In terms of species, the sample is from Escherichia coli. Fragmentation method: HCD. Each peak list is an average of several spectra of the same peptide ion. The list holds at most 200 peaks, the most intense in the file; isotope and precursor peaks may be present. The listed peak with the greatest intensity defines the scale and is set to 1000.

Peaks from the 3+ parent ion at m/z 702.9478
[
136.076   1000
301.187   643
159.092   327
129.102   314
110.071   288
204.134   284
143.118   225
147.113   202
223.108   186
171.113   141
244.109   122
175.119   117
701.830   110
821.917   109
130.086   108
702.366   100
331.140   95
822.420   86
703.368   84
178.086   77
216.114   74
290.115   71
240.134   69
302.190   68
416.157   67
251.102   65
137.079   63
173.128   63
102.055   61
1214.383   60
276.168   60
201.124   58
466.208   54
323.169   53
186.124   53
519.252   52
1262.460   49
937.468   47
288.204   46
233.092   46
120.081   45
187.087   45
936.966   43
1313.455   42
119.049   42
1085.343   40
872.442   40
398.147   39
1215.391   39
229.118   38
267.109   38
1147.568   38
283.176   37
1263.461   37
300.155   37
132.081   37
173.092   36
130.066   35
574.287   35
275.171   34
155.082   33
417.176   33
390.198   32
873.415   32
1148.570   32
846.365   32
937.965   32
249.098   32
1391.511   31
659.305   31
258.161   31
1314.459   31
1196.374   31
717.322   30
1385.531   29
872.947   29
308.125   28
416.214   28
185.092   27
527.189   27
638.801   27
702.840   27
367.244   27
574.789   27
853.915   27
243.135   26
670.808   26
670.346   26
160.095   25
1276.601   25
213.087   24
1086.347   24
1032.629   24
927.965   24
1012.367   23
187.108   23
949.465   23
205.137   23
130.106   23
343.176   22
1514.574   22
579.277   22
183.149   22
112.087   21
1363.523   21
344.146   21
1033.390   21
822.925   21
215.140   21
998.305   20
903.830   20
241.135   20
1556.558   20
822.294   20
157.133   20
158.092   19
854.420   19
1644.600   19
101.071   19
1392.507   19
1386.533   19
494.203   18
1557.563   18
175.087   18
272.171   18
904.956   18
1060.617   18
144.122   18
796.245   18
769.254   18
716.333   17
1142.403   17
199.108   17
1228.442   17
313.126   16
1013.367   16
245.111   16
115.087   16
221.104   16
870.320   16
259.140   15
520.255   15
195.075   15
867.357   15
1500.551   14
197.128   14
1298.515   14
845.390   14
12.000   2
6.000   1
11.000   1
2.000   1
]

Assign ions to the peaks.
102.06	imm E
110.07	imm H
129.10	y1-H2O
130.09	y1-NH3
130.11	y1-H2O isotope
136.08	imm Y
137.08	imm Y isotope
147.11	y1
155.08	int. PG
159.09	imm W
160.10	imm W isotope
185.09	int. DP-CO
186.12	y2-H2O
187.11	y2-NH3
204.13	y2
205.14	y2 isotope
213.09	int. DP
216.11	int. GW-CO
223.11	a2
233.09	b2-H2O
244.11	int. GW
245.11	int. GW isotope
249.10	int. EH-H2O
251.10	b2
267.11	int. EH
283.18	y3-H2O
290.12	b3-H2O
301.19	y3
302.19	y3 isotope
308.13	b3
313.13	int. SGW-H2O
331.14	int. SGW
343.18	int. GWV
416.16	int. HYD
416.21	y4
466.21	a4
494.20	b4
579.28	y5
716.33	y6
903.83	b15^2
1033.39	b9
1262.46	b11
1263.46	b11 isotope
1363.52	a12
1391.51	b12
1392.51	b12 isotope
1514.57	y13

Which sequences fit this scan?
1. YSGWVESSDNDEHYDPGK and a sodium ion in place of a proton (+21.982 Da), position not fixed by the fragments (high, 99%)

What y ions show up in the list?
y1, y2, y3, y4, y5, y6 and y13.

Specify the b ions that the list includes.
b2, b3, b4, b9, b11, b12 and b15.

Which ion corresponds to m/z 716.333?
The signal at m/z 716.333 is annotated y6: the last 6 residues (HYDPGK), charge 1+.

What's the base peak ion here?
That peak, m/z 136.076, is imm Y: the immonium ion of tyrosine.